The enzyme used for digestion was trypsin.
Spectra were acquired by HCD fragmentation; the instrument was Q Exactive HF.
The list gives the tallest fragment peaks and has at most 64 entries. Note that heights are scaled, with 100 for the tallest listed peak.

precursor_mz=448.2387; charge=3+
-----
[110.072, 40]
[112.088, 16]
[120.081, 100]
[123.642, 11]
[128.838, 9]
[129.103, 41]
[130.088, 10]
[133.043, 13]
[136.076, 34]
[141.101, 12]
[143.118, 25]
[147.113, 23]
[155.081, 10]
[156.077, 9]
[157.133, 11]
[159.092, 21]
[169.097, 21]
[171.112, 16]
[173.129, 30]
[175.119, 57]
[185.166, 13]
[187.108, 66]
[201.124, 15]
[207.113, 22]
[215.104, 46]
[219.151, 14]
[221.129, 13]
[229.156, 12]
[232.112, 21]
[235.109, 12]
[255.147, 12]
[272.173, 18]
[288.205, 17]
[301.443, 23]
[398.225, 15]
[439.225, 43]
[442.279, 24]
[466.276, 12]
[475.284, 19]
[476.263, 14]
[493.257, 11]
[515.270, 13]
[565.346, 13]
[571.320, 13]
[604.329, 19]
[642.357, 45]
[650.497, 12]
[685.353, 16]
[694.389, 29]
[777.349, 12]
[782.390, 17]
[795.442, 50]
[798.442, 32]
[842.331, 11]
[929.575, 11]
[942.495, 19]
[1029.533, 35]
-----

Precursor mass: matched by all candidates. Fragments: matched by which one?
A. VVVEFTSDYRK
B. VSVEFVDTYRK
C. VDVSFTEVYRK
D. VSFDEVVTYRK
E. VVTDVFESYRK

C

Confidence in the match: 0.99
Explained peaks:
120.081,immonium F
187.108,a2
795.442,y6
215.104,b2
129.103,y1-H2O
1029.533,y8
136.076,immonium Y
694.389,y5
147.113,y1
942.495,y7
112.088,immonium R-NH3
398.225,y6++
515.270,y8++
565.346,y4
466.276,y3
130.088,y1-NH3